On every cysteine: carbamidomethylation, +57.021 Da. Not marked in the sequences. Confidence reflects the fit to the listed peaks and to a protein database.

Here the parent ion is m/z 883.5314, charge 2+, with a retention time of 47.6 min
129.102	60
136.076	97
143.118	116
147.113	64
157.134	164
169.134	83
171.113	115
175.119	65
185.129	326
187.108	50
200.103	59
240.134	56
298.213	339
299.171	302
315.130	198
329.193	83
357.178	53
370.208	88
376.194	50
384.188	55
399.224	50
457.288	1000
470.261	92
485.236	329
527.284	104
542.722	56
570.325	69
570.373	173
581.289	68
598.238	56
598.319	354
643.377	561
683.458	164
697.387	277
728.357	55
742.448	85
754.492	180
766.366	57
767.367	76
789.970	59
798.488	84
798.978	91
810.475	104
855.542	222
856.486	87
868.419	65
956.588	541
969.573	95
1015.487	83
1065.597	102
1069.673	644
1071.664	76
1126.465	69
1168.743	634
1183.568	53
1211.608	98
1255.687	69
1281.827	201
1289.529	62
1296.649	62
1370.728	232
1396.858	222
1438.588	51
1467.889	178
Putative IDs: {"AVQADIVITTALIPGRK": "confident, 99%"}
Modifications: none
Formula: C79H140N22O23
Error: +1.2 ppm
Intensity explained: 71%
Cleavages seen: 13 of 16
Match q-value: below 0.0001
Measured neutral mass: 1765.048 Da
Explained peaks: 129.102 (y1-18); 143.118 (a2); 147.113 (y1); 157.134 (internal AL-28); 171.113 (b2); 185.129 (internal AL); 200.103 (internal QA); 298.213 (internal ALI); 299.171 (b3); 315.130 (internal QAD); 370.208 (b4); 399.224 (internal ADIV); 457.288 (y4); 485.236 (b5); 570.325 (a6); 570.373 (y5); 581.289 (b6-17); 598.319 (b6); 683.458 (y6); 697.387 (b7); 754.492 (y7); 789.970 (y15-17^2); 810.475 (b8); 855.542 (y8); 956.588 (y9); 1065.597 (b11-18); 1069.673 (y10); 1168.743 (y11); 1281.827 (y12); 1396.858 (y13); 1467.889 (y14)

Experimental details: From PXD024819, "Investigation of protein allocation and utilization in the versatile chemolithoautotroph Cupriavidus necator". The sample was obtained from Cupriavidus necator H16. Sample details: strain: H16 (DSM 428); genome: GCA_000009285.2; material: whole cells; setting: chemostat steady state; medium: minimal medium, ammonium limitation (fructose carbon source); dilution rate: 0.20 per hour. Enzyme used for proteolysis: trypsin. The spectra come from Q Exactive HF, and fragmentation was by HCD.